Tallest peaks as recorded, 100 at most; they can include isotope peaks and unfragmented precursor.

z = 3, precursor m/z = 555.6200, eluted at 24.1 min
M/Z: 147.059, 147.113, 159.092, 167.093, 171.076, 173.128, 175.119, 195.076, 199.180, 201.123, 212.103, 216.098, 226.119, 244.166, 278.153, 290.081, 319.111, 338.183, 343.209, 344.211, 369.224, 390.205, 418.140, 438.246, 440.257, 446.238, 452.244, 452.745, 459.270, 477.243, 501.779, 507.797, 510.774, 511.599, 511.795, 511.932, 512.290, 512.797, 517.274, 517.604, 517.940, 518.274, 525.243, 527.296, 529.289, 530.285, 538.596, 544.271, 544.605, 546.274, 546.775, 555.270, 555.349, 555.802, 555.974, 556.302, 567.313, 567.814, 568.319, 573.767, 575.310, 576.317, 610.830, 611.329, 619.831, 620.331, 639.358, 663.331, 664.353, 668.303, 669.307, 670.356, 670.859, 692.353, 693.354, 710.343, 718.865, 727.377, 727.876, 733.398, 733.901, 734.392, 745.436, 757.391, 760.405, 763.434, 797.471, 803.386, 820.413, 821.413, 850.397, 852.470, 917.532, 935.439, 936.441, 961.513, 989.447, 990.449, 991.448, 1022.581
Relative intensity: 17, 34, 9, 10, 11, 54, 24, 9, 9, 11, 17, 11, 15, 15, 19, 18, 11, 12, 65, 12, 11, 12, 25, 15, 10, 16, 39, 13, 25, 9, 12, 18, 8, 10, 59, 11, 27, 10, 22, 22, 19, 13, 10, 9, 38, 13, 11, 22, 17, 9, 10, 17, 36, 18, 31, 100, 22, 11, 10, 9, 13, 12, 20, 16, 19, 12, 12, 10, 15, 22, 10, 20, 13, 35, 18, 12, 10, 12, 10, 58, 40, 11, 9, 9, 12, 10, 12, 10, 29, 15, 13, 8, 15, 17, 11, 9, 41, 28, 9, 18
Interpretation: NPNTSEPQH[+57.0215]LLVMK
Confidence: 0.75
Precursor neutral mass: 1663.838 Da
Ions assigned:
147.113,y1
278.153,y2
797.471,y6
1022.581,y8
511.795,y8++
619.831,y10++
670.356,y11++
727.377,y12++
517.604,y13+++
212.103,b2
567.313,y9-H2O++
610.830,y10-H2O++
718.865,y12-NH3++
195.076,b2-NH3
517.940,y13+++ 13C
518.274,y13+++ 13C2
567.814,y9-H2O++ 13C
568.319,y9-H2O++ 13C2
611.329,y10-H2O++ 13C
620.331,y10++ 13C
670.859,y11++ 13C
727.876,y12++ 13C

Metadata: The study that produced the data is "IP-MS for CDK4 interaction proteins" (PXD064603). Material from Homo sapiens was analysed. The sample: strain: HEK-293T; material: cells; genotype: Flag empty vector; treatment: anti-Flag immunoprecipitation; time: 48 h after transfection; extract: Flag M2-agarose pull-down, SDS-PAGE. Digestion protease: trypsin. Mass spectrometer: Orbitrap Fusion Lumos. Fragmentation method: HCD.